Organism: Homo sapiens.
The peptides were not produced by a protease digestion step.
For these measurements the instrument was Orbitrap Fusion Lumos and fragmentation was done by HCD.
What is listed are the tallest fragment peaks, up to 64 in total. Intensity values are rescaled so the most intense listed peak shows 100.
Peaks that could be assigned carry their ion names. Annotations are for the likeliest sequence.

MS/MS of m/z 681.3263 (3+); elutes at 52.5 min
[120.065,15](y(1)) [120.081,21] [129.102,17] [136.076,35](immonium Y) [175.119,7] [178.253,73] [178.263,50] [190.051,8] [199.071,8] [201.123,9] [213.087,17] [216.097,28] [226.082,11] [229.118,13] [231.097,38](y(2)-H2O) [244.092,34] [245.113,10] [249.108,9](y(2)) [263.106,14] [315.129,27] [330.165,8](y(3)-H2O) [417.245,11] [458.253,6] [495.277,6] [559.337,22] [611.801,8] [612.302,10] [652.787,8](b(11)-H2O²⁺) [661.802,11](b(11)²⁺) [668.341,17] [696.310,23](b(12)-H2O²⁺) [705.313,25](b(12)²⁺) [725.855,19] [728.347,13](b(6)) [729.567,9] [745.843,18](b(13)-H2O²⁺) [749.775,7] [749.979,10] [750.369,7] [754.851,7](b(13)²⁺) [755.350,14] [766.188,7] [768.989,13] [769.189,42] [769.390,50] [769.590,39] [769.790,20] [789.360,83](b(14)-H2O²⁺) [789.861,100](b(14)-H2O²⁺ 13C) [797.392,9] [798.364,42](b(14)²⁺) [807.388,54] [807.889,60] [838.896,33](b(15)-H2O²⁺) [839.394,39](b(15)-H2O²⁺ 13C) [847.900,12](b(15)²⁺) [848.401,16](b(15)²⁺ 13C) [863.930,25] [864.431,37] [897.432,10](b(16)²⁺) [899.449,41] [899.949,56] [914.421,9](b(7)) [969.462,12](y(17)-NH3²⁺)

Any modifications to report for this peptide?
No modifications to list.

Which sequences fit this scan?
SYRSPHWGSTYSVSVVET [0.99]

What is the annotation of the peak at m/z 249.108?
You are looking at y(2) at m/z 249.108, which corresponds to the last 2 residues (ET), charge 1+.

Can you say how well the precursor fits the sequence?
theoretical_mz=681.3253; error=+1.4 ppm.

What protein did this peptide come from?
Prostaglandin-H2 D-isomerase (PTGDS, P41222), residues 106 to 123.